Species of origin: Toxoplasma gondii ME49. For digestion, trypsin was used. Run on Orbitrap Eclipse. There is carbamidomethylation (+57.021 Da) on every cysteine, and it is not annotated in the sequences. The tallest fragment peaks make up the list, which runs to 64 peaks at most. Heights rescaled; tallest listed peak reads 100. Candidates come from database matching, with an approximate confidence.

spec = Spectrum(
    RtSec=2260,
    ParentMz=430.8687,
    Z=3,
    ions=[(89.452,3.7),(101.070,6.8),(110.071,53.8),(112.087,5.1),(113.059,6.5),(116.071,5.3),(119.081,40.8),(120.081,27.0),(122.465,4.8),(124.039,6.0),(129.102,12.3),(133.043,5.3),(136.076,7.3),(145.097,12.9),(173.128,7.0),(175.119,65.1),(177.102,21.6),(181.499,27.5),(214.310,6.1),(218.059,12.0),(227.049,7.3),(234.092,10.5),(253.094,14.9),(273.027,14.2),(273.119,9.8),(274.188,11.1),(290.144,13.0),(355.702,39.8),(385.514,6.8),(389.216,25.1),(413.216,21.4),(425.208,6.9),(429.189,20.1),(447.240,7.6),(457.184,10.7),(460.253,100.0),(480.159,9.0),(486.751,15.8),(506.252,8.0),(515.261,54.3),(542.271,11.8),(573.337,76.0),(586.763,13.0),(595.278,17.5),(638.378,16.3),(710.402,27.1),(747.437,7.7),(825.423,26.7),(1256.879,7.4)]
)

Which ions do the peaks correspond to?
110.071 = Imm-H, 112.087 = Imm-R-17, 120.081 = Imm-F, 133.043 = Imm-C(cam), 175.119 = y_1, 218.059 = internal CG, 234.092 = a_2, 253.094 = internal DH, 273.119 = y_2-17, 290.144 = y_2, 355.702 = y_6^2, 389.216 = y_3, 413.216 = y_7^2, 457.184 = internal GFDH, 460.253 = y_4, 480.159 = internal CGFD, 486.751 = y_8^2, 506.252 = y_9-18^2, 515.261 = y_9^2, 573.337 = y_5, 586.763 = y_10-17^2, 595.278 = y_10^2, 710.402 = y_6, 825.423 = y_7

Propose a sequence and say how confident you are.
{"TCGFDHLAVDR": "99%"}

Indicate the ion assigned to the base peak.
The signal at m/z 460.253 corresponds to y_4, namely the last 4 residues (AVDR), charge 1+.